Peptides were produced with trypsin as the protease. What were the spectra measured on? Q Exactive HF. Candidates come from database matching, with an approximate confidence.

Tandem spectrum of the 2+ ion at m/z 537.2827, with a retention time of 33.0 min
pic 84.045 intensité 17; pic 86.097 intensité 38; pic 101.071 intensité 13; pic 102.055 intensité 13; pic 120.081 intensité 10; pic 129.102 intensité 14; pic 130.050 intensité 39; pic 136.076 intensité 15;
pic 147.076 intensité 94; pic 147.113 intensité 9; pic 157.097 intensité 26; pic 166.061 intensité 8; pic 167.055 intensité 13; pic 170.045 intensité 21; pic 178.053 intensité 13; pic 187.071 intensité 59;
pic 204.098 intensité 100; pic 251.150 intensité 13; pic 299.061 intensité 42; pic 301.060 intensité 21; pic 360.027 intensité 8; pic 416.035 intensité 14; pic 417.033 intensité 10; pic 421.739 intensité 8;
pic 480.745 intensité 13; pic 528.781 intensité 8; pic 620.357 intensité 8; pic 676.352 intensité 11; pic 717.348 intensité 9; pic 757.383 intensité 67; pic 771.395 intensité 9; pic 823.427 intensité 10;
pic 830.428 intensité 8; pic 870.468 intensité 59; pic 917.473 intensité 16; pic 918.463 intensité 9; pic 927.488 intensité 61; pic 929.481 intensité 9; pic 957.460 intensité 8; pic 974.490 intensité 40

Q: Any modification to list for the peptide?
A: None.

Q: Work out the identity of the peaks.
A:
147.076,y(1) +Q
204.098,y(2) +G
717.348,y(6)
830.428,y(7) +L
917.473,y(8) +S
974.490,y(9) +G
157.097,b(2) +VG
757.383,b(7)
870.468,b(8) +I
927.488,b(9) +G
130.050,y(1)-NH3
187.071,y(2)-NH3
957.460,y(9)-NH3
129.102,a(2)
84.045,imm. E-H2O
86.097,imm. L/I
101.071,imm. Q
102.055,imm. E

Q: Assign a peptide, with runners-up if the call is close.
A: VGSLREDIGQ
Match probability: 99%

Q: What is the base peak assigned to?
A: For m/z 204.098, the assignment is y(2): the last 2 residues (GQ), charge 1+.

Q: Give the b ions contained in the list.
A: b2, b7, b8 and b9.